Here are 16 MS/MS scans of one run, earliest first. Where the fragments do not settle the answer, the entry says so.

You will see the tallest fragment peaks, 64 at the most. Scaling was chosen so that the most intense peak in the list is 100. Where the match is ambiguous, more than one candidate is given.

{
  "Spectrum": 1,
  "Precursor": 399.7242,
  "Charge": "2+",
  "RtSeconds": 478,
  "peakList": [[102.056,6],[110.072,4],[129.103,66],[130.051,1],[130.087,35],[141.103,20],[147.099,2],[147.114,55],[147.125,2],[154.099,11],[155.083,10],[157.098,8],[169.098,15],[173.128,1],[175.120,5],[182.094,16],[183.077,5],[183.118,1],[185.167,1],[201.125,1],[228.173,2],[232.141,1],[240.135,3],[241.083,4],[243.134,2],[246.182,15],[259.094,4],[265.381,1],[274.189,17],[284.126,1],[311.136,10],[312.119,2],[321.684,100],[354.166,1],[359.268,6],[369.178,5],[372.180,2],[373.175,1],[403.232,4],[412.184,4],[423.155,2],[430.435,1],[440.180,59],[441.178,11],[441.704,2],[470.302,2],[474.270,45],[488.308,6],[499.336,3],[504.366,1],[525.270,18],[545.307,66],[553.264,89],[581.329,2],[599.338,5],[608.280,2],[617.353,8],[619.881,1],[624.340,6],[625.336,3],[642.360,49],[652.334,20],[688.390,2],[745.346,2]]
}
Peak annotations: none made
Candidate sequences: unassigned

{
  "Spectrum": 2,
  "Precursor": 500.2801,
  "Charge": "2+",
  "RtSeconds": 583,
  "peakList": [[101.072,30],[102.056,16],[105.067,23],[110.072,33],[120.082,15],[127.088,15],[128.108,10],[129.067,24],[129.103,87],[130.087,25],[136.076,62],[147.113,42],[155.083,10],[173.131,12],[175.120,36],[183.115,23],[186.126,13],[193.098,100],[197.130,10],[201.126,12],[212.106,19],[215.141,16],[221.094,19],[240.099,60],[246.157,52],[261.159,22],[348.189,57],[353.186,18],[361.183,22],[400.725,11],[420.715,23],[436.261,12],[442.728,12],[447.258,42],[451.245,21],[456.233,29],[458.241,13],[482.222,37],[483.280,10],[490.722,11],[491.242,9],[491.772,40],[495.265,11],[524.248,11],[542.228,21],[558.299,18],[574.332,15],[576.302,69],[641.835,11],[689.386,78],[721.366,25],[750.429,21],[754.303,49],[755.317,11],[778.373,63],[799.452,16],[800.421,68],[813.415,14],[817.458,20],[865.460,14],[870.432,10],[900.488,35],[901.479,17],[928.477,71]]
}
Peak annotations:
mz,ion
147.113,y1+ +K
261.159,y3+ +GG
348.189,y4+ +S
447.258,y5+ +V
576.302,y6+ +E
689.386,y7+ +L
900.488,y9+ +T[Dehydrated]Q
183.115,b2+ +VT[Dehydrated]
129.103,y1-H2O+
130.087,y1-NH3+
186.126,y2-H2O+
800.421,y8-NH3+
491.772,p-NH3++
101.072,imm Q
102.056,imm E
Candidate sequences:
#1 VT[Dehydrated]QLEVSGGK (fairly confident, 90%)
Molecular formula: C43H74N12O15
Calculated monoisotopic mass: 998.5397 Da
Precursor mass error: +6.0 ppm
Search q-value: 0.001

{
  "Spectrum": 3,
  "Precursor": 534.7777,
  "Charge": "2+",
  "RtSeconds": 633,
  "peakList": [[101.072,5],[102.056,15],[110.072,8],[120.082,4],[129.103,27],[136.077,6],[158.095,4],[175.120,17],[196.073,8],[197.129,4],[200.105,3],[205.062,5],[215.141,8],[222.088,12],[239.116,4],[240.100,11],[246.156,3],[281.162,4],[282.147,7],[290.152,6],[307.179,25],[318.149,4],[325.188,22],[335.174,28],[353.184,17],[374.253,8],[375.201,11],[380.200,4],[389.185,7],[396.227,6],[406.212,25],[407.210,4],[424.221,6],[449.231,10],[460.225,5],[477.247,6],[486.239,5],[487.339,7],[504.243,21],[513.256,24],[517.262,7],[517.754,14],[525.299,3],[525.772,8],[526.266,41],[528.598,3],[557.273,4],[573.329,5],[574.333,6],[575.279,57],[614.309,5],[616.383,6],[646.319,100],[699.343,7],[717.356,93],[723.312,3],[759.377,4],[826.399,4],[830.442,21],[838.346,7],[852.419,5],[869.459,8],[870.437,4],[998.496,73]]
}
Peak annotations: none made
Candidate sequences: no peptide assigned

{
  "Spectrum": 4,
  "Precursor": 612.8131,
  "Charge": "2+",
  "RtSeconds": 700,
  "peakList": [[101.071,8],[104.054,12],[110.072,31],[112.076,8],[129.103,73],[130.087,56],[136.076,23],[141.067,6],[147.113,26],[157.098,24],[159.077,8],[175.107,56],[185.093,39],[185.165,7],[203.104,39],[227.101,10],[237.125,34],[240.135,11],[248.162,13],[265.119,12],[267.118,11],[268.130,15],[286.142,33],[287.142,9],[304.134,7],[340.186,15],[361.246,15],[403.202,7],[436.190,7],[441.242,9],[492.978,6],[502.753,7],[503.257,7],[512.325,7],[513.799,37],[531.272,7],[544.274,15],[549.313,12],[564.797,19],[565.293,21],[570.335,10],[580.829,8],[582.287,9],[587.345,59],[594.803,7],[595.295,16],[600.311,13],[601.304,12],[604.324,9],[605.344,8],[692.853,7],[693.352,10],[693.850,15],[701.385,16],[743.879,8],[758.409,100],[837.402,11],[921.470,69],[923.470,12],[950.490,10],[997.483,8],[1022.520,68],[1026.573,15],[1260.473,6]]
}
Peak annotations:
mz,ion
147.113,y1+ +K
248.162,y2+ +T
361.246,y3+ +L
587.345,y5+ +PE
701.385,y6+ +N
758.409,y7+ +G
921.470,y8+ +Y
1022.520,y9+ +T
203.104,b2+ +TT
129.103,y1-H2O+
130.087,y1-NH3+
502.753,y9-H2O++
503.257,y9-NH3++
185.093,b2-H2O+
286.142,b3-H2O+
175.107,a2+
227.101,internal PE
237.125,internal TY-CO
265.119,internal TY
340.186,internal PEL
136.076,imm Y
Candidate sequences:
#1 TTTYGNPELTK (confident, 99%)
Molecular formula: C53H85N13O20
Calculated monoisotopic mass: 1223.6034 Da
Precursor mass error: +6.7 ppm
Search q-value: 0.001

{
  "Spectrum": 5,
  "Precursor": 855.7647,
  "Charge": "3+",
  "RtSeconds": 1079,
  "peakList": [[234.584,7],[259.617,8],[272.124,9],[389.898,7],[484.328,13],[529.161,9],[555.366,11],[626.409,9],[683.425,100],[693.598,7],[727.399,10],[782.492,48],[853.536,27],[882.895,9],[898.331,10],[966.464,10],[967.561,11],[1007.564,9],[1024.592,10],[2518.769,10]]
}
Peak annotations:
mz,ion
484.328,y4+
555.366,y5+ +A
626.409,y6+ +A
683.425,y7+ +G
782.492,y8+ +V
853.536,y9+ +A
967.561,y10+ +N
1024.592,y11+ +G
966.464,b9+
1007.564,y11-NH3+
882.895,b17-H2O++
Candidate sequences:
#1 ESATQVVHNPESNM[Oxidation]GNAVGAAPVLR with an M+1 precursor (leaning, 80%)
#2 another sequence or form (doubtful, 20%)

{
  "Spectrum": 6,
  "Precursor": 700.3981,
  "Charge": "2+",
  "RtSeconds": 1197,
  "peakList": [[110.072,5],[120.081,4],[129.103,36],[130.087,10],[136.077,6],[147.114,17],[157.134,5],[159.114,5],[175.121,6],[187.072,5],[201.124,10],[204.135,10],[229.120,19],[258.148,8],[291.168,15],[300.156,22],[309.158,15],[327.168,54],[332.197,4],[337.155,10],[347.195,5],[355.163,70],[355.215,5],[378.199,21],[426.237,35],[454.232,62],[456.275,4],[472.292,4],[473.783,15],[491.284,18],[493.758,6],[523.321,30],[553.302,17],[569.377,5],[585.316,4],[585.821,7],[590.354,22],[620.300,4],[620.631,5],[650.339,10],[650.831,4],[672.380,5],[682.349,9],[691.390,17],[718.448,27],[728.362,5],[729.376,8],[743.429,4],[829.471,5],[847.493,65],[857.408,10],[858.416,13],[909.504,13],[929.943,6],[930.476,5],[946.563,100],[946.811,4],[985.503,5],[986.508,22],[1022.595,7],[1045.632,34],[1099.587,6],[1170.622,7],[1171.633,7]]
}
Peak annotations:
mz,ion
147.114,y1+ +K
204.135,y2+ +G
291.168,y3+ +S
378.199,y4+ +S
491.284,y5+ +L
590.354,y6+ +V
718.448,y7+ +K
847.493,y8+ +E
946.563,y9+ +V
473.783,y9++
1045.632,y10+ +V
523.321,y10++
187.072,b2+ +EG
355.163,b4+ +S[Dehydrated]V
454.232,b5+ +V
553.302,b6+ +V
682.349,b7+ +E
909.504,b9+ +KV
1022.595,b10+ +L
129.103,y1-H2O+
130.087,y1-NH3+
337.155,b4-H2O+
327.168,a4+
426.237,a5+
691.390,p-H2O++
201.124,internal LS
229.120,internal VE
258.148,internal EK
Candidate sequences:
#1 EGS[Dehydrated]VVVEKVLSSGK (leaning, 80%)
#2 E[Dehydrated]GSVVVEKVLSSGK (doubtful, 10%)
The fragments leave the site open.

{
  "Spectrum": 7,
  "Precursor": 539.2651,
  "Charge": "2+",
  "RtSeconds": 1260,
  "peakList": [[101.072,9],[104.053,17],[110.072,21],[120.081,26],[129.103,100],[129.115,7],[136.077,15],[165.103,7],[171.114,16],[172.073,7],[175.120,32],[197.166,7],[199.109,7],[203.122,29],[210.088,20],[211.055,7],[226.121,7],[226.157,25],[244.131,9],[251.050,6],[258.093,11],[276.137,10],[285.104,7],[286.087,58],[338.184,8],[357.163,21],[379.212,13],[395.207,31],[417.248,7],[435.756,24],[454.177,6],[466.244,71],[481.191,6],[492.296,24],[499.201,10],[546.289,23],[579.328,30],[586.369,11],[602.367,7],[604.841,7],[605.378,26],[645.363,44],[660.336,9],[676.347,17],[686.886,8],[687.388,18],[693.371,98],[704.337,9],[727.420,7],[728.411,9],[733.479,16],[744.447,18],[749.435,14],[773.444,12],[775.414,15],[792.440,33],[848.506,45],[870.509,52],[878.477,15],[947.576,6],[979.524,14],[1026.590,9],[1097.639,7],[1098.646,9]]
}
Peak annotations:
mz,ion
175.120,y1+ +R
338.184,y2+ +Y
395.207,y3+ +G
466.244,y4+ +A
579.328,y5+ +L
693.371,y6+ +N
792.440,y7+ +V
286.087,b3+ +GN[Ammonia-loss]M
499.201,b5+ +VN
676.347,y6-NH3+
775.414,y7-NH3+
481.191,b5-H2O+
258.093,a3+
104.053,imm M
129.115,imm R
136.077,imm Y
Candidate sequences:
#1 GN[Ammonia-loss]MVNLAGYR (tentative, 55%)
#2 another sequence or form (tentative, 45%)

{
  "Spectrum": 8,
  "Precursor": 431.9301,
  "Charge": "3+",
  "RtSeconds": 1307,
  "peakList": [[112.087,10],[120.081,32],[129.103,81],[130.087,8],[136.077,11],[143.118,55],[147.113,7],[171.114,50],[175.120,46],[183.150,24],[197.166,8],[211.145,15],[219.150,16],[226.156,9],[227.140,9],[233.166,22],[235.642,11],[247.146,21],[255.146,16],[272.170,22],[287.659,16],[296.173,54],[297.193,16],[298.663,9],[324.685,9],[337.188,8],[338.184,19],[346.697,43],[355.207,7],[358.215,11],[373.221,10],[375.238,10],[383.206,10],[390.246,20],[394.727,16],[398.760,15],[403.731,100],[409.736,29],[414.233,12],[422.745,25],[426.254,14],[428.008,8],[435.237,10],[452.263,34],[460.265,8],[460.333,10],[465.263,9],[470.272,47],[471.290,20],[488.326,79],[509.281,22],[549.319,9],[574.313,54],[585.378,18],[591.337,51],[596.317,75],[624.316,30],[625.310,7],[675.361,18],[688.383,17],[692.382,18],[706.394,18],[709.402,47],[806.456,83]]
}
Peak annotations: none made
Candidate sequences: no confident match

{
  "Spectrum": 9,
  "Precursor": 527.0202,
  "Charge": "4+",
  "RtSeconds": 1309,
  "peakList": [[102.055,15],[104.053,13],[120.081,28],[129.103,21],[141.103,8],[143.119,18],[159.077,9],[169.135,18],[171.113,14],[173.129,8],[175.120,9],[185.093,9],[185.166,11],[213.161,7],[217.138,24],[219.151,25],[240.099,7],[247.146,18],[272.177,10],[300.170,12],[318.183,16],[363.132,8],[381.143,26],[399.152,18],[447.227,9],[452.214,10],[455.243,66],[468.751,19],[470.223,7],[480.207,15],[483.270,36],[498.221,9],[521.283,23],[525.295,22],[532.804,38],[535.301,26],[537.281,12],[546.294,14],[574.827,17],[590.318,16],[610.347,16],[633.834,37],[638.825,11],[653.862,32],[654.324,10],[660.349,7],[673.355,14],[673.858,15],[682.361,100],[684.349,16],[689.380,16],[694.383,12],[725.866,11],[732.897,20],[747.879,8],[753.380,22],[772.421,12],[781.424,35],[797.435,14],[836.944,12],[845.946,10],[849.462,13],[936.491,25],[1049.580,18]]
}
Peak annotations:
mz,ion
175.120,y1+ +R
483.270,y8++
532.804,y9++ +V
590.318,y10++ +D
633.834,y11++ +S
682.361,y12++ +P
455.243,y12+++
747.879,y13++ +M
399.152,b4+
498.221,b5+ +V
673.355,y12-H2O++
381.143,b4-H2O+
480.207,b5-H2O+
102.055,a1+
159.077,a2+
104.053,imm M
673.858,y12-H2O++ 13C
Candidate sequences:
#1 EGET[Dehydrated]VIMPSDVPHSLEARR (tentative, 45%)
#2 E[Dehydrated]GETVIMPSDVPHSLEARR (doubtful, 20%)
#3 EGE[Dehydrated]TVIMPSDVPHSLEARR (doubtful, 20%)
The fragments leave the site open.

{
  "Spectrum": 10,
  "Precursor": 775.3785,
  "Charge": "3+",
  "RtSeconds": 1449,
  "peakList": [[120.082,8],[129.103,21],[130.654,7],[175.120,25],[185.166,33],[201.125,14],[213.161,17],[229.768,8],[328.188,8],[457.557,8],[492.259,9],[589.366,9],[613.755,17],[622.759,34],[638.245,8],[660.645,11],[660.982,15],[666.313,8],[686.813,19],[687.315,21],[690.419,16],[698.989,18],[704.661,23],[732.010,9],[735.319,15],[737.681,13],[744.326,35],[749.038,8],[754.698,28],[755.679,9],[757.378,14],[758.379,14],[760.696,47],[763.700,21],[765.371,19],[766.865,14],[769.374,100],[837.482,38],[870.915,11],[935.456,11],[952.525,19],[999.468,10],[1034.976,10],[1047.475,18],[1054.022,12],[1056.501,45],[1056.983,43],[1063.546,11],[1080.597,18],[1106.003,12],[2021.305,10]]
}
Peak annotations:
mz,ion
175.120,y1+ +R
589.366,y5+
690.419,y6+ +T
837.482,y7+ +F
952.525,y8+ +D
1080.597,y9+ +K
1056.501,y18++
704.661,y18+++
1106.003,y19++ +V
737.681,y19+++
213.161,b2+ +IV
328.188,b3+ +D
622.759,b11++
686.813,b12++ +K
744.326,b13++ +D
1047.475,y18-H2O++
613.755,b11-H2O++
735.319,b13-H2O++
185.166,a2+
769.374,p-H2O+++
201.125,internal SI
120.082,imm F
687.315,b12++ 13C
Candidate sequences:
#1 IVDQEKYASGDKDFTSILTR + a calcium ion in place of two protons (+37.947 Da) (site open) (tentative, 40%)
#2 another sequence or form (tentative, 60%)

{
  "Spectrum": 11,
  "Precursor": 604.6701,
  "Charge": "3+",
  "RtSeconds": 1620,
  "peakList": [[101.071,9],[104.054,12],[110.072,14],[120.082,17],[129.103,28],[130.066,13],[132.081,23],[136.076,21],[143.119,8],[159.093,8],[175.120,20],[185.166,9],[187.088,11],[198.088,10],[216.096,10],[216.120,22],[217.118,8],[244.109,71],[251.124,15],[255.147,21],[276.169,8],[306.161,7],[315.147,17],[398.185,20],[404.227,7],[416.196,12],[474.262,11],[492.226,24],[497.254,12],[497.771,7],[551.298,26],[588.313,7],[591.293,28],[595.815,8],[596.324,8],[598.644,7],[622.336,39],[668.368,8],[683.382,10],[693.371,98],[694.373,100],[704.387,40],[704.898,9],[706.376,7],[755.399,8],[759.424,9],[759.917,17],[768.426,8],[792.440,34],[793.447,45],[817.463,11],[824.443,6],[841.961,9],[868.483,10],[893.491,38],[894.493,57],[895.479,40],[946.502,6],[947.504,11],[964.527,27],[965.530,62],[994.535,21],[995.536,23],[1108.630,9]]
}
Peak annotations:
mz,ion
175.120,y1+ +R
306.161,y2+ +M
492.226,y4+ +GE
591.293,y5+ +V
817.463,y7+ +IL
683.382,b6+
994.535,b9+ +PDV
497.771,b9++
755.399,y13-H2O++
276.169,b5-NH3++
143.119,a2+
101.071,imm Q
104.054,imm M
995.536,b9+ 13C
Candidate sequences:
#1 AVLRQDPDVILVGEMR with an M+1 precursor (confident, 98%)
Molecular formula: C78H135N23O24S
Calculated monoisotopic mass: 1809.9771 Da
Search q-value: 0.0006

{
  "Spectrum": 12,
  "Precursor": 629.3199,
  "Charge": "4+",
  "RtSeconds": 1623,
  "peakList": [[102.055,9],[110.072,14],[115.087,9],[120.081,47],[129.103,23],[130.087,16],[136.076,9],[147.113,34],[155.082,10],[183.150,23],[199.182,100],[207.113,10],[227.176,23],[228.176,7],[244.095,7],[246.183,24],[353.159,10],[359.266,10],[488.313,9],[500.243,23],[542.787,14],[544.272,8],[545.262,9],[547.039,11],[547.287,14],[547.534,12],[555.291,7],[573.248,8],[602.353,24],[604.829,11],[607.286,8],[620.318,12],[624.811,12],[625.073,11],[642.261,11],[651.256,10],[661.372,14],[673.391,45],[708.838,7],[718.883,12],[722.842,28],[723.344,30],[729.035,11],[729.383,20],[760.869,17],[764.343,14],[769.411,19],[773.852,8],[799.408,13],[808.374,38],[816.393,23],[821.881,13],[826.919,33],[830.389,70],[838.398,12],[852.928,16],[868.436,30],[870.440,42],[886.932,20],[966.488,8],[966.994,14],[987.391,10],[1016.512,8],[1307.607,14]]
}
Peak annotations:
mz,ion
760.869,y12++
545.262,y13+++ +L
852.928,y14++ +A
966.488,y16++ +NL
729.035,y19+++ +PGV
723.344,y11-H2O++
624.811,p-NH3++++
102.055,imm E
110.072,imm H
120.081,imm F
136.076,imm Y
966.994,y16++ 13C
Candidate sequences:
#1 QAEPGVNLALGHEWGQANFYRR with an M+1 precursor (tentative, 40%)
#2 QAEPGVN[Deamidated]LALGHEWGQANFYRR (doubtful, 5%)
#3 another sequence or form (tentative, 55%)
The extra dalton could be deamidation or an isotope peak.

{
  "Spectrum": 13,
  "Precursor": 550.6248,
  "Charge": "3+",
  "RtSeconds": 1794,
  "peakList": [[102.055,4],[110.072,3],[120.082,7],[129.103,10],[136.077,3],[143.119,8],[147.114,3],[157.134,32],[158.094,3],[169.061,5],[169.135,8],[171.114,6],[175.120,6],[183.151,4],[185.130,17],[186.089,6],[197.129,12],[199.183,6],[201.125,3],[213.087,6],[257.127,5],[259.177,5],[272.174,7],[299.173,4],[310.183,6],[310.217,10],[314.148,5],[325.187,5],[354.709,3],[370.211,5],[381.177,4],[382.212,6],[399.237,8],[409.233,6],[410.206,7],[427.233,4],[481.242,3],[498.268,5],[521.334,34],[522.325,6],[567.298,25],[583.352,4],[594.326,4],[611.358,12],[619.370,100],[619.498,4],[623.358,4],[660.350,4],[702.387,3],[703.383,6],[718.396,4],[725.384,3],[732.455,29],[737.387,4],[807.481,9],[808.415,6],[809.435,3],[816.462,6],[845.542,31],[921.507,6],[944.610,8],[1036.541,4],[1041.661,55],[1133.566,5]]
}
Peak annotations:
mz,ion
147.114,y1+ +K
737.387,y6+
808.415,y7+ +A
921.507,y8+ +L
1036.541,y9+ +D
567.298,y10++ +P
660.350,y12++ +SV
129.103,y1-H2O+
102.055,a1+
120.082,imm F
Candidate sequences:
#1 ESLSVPDLADEFAKK with an M+1 precursor (fairly confident, 90%)
Molecular formula: C73H117N17O26
Calculated monoisotopic mass: 1647.8356 Da
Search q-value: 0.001

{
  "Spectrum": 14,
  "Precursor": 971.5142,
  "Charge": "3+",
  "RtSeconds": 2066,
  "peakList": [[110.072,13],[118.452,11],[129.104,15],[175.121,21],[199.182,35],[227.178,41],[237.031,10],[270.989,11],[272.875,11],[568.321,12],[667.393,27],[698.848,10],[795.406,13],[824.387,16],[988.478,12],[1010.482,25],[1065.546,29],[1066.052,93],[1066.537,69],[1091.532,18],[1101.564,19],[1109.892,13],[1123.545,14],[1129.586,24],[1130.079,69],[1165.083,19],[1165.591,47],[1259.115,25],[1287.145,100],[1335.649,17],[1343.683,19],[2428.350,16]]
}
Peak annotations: none made
Candidate sequences: no peptide assigned

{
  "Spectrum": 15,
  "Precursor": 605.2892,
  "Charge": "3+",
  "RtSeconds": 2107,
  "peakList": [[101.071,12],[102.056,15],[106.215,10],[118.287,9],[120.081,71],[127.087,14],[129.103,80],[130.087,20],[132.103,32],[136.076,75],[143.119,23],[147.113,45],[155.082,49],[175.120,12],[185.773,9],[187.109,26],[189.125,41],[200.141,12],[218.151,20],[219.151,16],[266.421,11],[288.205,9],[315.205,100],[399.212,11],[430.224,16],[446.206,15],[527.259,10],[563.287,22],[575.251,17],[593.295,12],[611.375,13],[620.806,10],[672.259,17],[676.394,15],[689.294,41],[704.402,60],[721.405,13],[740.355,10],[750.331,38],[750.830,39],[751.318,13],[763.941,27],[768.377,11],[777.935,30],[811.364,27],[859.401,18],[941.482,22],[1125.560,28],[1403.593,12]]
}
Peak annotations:
mz,ion
147.113,y1+ +K
218.151,y2+ +A
315.205,y3+ +P
593.295,y5+ +YD
941.482,y8+ +GYK
1125.560,y10+ +PS
563.287,y10++
155.082,b2+ +PG
446.206,b4+ +YQ
575.251,b5+ +E
689.294,b6+ +N
750.331,b13++
129.103,y1-H2O+
130.087,y1-NH3+
200.141,y2-H2O+
740.355,y13-NH3++
672.259,b6-NH3+
127.087,a2+
101.071,imm Q
102.056,imm E
136.076,imm Y
750.830,b13++ 13C
Candidate sequences:
#1 PGYQENPSGYKYDPAK (confident, 99%)
Molecular formula: C82H116N20O27
Calculated monoisotopic mass: 1812.8319 Da
Precursor mass error: +7.7 ppm
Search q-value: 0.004

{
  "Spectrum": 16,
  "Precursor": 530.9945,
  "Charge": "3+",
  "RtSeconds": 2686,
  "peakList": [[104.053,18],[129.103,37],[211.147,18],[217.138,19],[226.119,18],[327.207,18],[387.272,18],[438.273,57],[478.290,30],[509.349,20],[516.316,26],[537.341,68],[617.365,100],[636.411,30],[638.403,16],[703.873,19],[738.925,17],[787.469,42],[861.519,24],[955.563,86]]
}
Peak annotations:
mz,ion
387.272,y3+ +IVR
516.316,y4+ +E
617.365,y5+ +T
787.469,y7+ +GI
955.563,y9+ +PA
478.290,y9++
211.147,b2+ +PL
438.273,b4+ +VQ
537.341,b5+ +V
636.411,b6+ +V
861.519,b9+ +PAG
509.349,a5+
226.119,internal PAG
327.207,internal VQV
Candidate sequences:
#1 PLVQVVPAGITEIVR (confident, 99%)
Molecular formula: C73H127N19O20
Calculated monoisotopic mass: 1589.9505 Da
Precursor mass error: +7.0 ppm
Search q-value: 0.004

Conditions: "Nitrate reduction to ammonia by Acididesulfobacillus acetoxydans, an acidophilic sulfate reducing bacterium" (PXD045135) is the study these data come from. The sample was taken from Acididesulfobacillus acetoxydans. Experimental condition: strain: DSM 29876; material: cells; medium: anoxic basal medium with glycerol and yeast extract; time: mid-exponential phase; treatment: nitrate as electron acceptor (20 mM nitrate). Proteins were digested with trypsin. Instrument: Orbitrap Exploris 480 (fragmentation by HCD).